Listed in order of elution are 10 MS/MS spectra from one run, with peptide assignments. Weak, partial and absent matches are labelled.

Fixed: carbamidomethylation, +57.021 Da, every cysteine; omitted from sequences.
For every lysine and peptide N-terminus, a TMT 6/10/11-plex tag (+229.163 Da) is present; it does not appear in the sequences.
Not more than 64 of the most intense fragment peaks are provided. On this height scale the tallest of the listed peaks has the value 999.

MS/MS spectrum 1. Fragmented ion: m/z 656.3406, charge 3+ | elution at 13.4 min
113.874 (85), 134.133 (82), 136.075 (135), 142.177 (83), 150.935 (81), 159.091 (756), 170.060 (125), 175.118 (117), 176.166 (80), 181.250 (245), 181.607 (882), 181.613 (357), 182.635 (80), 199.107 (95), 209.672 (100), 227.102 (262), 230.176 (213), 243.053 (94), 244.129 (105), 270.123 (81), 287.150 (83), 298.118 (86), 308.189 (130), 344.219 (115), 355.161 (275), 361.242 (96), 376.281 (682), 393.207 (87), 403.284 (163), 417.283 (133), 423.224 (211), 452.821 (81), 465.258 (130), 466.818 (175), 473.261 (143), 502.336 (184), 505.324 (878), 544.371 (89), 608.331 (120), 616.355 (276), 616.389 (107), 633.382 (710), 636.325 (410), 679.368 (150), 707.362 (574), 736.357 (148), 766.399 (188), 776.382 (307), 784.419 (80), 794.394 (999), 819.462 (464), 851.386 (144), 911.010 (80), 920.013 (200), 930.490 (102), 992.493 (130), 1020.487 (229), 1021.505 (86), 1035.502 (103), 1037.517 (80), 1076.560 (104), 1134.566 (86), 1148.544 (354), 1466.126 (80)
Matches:
1. NT(+27.99)YASPEQWQEK (good)
Modified residues: formylation on T2 | Elemental formula: C82[13C]8H133N19[15N]2O28 | Cleavages seen: 11 of 11 | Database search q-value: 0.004 | Organism: Escherichia coli | Measured neutral mass: 1966.000 Da
Annotated peaks:
376.281 → y(1)
505.324 → y(2)
633.382 → y(3)
819.462 → y(4)
1076.560 → y(6)
344.219 → b(1)
473.261 → b(2)
636.325 → b(3)
707.362 → b(4)
794.394 → b(5)
1020.487 → b(7)
1148.544 → b(8)
616.355 → y(3)-17
308.189 → y(3)-18^2
930.490 → y(5)-17
465.258 → y(5)-18^2
776.382 → b(5)-18
608.331 → a(3)
679.368 → a(4)
766.399 → a(5)
992.493 → a(7)
227.102 → internal-PE
136.075 → imm. Y
159.091 → imm. W

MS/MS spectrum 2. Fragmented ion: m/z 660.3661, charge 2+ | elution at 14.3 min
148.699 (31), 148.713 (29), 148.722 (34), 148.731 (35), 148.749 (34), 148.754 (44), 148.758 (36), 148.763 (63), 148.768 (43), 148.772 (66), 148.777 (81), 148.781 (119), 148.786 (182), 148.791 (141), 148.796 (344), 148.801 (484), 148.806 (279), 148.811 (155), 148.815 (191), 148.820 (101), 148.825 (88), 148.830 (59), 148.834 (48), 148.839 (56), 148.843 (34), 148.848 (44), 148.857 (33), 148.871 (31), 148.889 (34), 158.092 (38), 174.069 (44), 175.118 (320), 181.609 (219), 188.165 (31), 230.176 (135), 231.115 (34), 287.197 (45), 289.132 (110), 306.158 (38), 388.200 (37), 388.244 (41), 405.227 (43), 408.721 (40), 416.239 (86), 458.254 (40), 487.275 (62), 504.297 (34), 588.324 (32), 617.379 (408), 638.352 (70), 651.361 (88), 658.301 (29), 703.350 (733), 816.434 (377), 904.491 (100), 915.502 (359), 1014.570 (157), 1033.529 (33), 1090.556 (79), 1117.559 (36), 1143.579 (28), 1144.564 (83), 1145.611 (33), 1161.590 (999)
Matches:
1. GEATDIVVMR (firm)
Modified residues: only the fixed ones | Elemental formula: C53[13C]4H99N14[15N]O18S | Cleavages seen: 9 of 9 | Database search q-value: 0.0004 | Measured neutral mass: 1318.718 Da | Termini: one end was not made by the enzyme
Annotated peaks:
175.118 → y(1)
306.158 → y(2)
405.227 → y(3)
504.297 → y(4)
617.379 → y(5)
904.491 → y(8)
1033.529 → y(9)
287.197 → b(1)
416.239 → b(2)
487.275 → b(3)
588.324 → b(4)
703.350 → b(5)
816.434 → b(6)
915.502 → b(7)
1014.570 → b(8)
1145.611 → b(9)
158.092 → y(1)-17
289.132 → y(2)-17
388.200 → y(3)-17
408.721 → y(7)-17^2
388.244 → a(2)
651.361 → parent-18^2
231.115 → internal-VM

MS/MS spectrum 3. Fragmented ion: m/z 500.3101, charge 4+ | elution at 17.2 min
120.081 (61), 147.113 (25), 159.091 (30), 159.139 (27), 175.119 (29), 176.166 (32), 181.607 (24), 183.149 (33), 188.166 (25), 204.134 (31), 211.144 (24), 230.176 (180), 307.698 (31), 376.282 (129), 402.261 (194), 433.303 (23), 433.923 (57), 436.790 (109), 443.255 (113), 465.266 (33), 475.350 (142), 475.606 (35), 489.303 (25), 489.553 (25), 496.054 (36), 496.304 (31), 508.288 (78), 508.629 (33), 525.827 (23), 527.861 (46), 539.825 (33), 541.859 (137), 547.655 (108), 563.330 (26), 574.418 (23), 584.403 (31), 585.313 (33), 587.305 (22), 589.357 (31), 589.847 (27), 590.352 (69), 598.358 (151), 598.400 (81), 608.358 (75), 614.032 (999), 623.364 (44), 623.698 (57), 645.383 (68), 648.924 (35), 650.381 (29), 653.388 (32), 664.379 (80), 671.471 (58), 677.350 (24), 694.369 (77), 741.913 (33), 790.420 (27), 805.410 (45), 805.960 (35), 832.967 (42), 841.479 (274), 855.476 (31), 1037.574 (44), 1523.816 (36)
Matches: no reliable match
Measured neutral mass: 1997.211 Da

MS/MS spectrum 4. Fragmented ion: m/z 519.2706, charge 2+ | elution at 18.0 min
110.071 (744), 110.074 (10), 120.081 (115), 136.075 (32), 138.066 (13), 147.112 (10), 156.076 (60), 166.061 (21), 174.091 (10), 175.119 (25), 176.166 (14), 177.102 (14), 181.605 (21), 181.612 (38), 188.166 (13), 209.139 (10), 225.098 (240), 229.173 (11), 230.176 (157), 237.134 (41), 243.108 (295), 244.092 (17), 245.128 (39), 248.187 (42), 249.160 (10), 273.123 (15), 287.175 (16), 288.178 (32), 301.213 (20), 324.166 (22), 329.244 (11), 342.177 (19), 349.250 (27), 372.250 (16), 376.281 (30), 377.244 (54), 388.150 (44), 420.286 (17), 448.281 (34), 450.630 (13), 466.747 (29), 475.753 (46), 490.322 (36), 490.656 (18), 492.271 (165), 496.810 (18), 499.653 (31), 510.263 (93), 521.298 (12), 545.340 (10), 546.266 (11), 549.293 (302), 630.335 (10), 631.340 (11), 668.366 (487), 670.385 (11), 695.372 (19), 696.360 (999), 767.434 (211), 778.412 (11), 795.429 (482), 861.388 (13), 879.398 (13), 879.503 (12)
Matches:
1. FDGFVHS (firm)
Modified residues: only the fixed ones | Elemental formula: C46[13C]4H69N10[15N]O13 | Cleavages seen: 6 of 6 | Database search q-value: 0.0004 | Organism: Escherichia coli | Measured neutral mass: 1036.527 Da | Termini: one end was not made by the enzyme
Annotated peaks:
243.108 → y(2)
342.177 → y(3)
245.128 → y(4)^2
546.266 → y(5)
377.244 → b(1)
492.271 → b(2)
549.293 → b(3)
696.360 → b(4)
795.429 → b(5)
466.747 → b(6)^2
225.098 → y(2)-18
324.166 → y(3)-18
349.250 → a(1)
521.298 → a(3)
668.366 → a(4)
767.434 → a(5)
510.263 → parent-18^2
209.139 → internal-VH-28
237.134 → internal-VH
110.071 → imm. H
120.081 → imm. F

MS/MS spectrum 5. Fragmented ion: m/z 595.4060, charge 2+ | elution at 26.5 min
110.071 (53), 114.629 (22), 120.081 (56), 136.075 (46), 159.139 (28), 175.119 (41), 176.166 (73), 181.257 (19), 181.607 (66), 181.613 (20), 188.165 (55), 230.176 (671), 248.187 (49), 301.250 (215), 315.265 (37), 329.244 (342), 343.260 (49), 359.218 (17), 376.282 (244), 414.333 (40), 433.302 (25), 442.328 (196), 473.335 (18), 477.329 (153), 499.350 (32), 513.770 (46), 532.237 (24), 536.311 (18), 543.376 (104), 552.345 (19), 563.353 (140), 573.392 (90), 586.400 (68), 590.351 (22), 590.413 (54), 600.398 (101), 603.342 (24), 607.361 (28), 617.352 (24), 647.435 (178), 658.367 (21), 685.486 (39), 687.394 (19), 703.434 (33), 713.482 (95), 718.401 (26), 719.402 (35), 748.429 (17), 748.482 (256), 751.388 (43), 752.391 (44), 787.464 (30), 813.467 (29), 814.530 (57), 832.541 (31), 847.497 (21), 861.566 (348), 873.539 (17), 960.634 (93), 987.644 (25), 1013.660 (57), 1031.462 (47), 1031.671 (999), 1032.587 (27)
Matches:
1. VLTGLTK (firm)
Modified residues: only the fixed ones | Elemental formula: C49[13C]8H102N10[15N]2O14 | Cleavages seen: 6 of 6 | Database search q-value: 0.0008 | Organism: Escherichia coli | Measured neutral mass: 1188.797 Da
Annotated peaks:
376.282 → y(1)
477.329 → y(2)
590.413 → y(3)
647.435 → y(4)
748.482 → y(5)
861.566 → y(6)
329.244 → b(1)
442.328 → b(2)
543.376 → b(3)
600.398 → b(4)
713.482 → b(5)
814.530 → b(6)
573.392 → y(3)-17
301.250 → a(1)
414.333 → a(2)
685.486 → a(5)
586.400 → parent-18^2

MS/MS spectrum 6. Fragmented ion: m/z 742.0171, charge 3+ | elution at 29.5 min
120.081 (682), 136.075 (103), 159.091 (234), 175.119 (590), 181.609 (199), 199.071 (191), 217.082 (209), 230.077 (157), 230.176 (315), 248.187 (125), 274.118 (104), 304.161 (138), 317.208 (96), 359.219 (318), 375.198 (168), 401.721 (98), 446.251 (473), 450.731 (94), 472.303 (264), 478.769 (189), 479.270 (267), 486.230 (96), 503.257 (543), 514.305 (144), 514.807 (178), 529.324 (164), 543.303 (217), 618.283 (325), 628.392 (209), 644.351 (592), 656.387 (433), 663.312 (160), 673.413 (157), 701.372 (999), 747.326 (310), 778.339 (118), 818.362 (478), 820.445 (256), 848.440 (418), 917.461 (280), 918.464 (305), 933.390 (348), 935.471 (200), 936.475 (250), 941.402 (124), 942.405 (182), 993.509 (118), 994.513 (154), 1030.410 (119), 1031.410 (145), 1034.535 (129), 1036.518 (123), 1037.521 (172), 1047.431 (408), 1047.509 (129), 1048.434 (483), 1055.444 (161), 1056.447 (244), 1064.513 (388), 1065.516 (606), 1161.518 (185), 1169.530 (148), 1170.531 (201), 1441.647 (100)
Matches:
1. EIGN(+0.98)GFSELNDAEDQAER (firm)
Modified residues: deamidation on N4 | Elemental formula: C89[13C]4H143N24[15N]O38 | Cleavages seen: 16 of 17 | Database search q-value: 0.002 | Organism: Escherichia coli | Measured neutral mass: 2223.029 Da
Annotated peaks:
175.119 → y(1)
304.161 → y(2)
375.198 → y(3)
503.257 → y(4)
618.283 → y(5)
747.326 → y(6)
818.362 → y(7)
933.390 → y(8)
1047.431 → y(9)
472.303 → b(2)
529.324 → b(3)
644.351 → b(4)
701.372 → b(5)
848.440 → b(6)
935.471 → b(7)
1064.513 → b(8)
486.230 → y(4)-17
1030.410 → y(9)-17
917.461 → b(7)-18
820.445 → a(6)
1036.518 → a(8)
199.071 → internal-SE-18
217.082 → internal-SE
230.077 → internal-ND
120.081 → imm. F
918.464 → b(7)-18+i
1031.410 → y(9)-17+i
1048.434 → y(9)+i

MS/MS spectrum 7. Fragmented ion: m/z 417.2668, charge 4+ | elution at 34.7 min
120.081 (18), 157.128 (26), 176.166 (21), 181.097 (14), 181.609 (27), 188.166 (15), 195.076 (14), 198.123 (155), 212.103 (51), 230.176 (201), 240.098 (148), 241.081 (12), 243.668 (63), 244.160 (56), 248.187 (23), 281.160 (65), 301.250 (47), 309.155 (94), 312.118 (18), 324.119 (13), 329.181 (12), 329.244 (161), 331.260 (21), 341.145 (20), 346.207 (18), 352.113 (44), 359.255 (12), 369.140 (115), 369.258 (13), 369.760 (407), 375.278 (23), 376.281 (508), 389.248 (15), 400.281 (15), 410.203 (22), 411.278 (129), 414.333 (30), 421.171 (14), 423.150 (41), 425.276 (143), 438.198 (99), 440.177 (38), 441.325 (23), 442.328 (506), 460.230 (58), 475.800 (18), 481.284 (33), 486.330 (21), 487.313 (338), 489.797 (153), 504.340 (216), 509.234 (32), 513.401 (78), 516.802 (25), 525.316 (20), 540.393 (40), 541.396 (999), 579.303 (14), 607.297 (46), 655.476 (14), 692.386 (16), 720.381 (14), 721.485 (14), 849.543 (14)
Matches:
1. VLVPT(-18.01)QEAIQK (fair)
2. VLVPTQE(-18.01)AIQK (speculative)
Organism: Escherichia coli | Measured neutral mass: 1665.038 Da
Annotated peaks for the leading candidate:
376.281 → y(1)
504.340 → y(2)
329.244 → b(1)
442.328 → b(2)
541.396 → b(3)
721.485 → b(5)
849.543 → b(6)
359.255 → y(1)-17
486.330 → y(2)-18
487.313 → y(2)-17
244.160 → y(2)-17^2
301.250 → a(1)
414.333 → a(2)
513.401 → a(3)

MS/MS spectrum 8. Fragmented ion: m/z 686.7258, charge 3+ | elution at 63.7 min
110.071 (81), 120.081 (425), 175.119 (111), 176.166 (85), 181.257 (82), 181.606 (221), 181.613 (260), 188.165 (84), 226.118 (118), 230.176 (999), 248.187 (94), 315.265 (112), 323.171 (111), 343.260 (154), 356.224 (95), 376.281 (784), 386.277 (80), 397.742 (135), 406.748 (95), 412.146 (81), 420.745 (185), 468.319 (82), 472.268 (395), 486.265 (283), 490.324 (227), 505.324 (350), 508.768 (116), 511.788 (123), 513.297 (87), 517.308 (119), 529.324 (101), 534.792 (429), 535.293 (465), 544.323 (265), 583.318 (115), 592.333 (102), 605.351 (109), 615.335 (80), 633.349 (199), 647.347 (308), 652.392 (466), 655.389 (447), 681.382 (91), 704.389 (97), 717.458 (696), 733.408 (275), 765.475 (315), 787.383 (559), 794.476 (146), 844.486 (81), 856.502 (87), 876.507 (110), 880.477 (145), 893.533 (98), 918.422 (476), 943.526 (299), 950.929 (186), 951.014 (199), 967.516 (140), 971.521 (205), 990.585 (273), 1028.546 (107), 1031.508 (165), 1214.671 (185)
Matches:
1. RVPET(+27.99)MPPQLFEK (tentative)
Measured neutral mass: 2057.156 Da
Annotated peaks:
376.281 → y(1)
505.324 → y(2)
652.392 → y(3)
765.475 → y(4)
893.533 → y(5)
990.585 → y(6)
544.323 → y(7)^2
386.277 → b(1)
356.224 → b(4)^2
420.745 → b(5)^2
971.521 → b(6)
486.265 → b(6)^2
534.792 → b(7)^2
583.318 → b(8)^2
647.347 → b(9)^2
876.507 → y(5)-17
468.319 → b(2)-17
943.526 → a(6)
323.171 → internal-PPQ
120.081 → imm. F
535.293 → b(7)^2+i

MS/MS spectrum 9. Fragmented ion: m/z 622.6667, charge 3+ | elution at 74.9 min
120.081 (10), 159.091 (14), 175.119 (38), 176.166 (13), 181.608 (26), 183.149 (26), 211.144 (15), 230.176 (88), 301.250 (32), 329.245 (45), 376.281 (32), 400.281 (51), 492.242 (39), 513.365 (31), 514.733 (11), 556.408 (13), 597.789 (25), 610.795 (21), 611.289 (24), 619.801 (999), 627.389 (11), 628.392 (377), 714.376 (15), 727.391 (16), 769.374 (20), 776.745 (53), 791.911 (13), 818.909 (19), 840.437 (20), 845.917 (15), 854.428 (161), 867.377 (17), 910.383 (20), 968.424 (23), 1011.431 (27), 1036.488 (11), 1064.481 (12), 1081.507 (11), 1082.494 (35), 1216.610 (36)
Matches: not identified
Measured neutral mass: 1864.978 Da

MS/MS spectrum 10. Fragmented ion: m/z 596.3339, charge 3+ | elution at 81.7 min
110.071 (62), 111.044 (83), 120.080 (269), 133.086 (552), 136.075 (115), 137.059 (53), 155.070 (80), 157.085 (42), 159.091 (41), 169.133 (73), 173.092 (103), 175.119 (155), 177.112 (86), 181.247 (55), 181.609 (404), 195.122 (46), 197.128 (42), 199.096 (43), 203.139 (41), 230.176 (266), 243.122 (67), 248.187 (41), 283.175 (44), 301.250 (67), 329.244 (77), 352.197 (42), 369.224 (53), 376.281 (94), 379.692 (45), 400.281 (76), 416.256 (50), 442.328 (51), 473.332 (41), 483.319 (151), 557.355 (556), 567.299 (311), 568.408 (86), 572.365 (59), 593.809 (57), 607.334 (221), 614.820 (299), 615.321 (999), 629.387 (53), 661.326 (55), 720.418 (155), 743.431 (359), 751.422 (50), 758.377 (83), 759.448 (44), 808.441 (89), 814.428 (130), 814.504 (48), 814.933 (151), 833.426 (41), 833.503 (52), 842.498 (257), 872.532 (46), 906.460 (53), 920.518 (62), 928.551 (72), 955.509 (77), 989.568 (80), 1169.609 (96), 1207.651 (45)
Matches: unassigned
Measured neutral mass: 1785.980 Da

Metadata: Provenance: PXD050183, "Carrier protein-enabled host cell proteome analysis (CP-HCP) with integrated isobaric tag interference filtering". The material is from Escherichia coli. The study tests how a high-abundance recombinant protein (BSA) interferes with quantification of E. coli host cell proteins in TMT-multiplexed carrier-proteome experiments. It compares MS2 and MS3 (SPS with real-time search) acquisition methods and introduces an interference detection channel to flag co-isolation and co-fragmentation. Sample details: strain: DH5-alpha; material: cell lysate digest; medium: LB broth. The enzyme used for digestion was trypsin. Mass spectrometer Orbitrap Fusion, fragmentation HCD.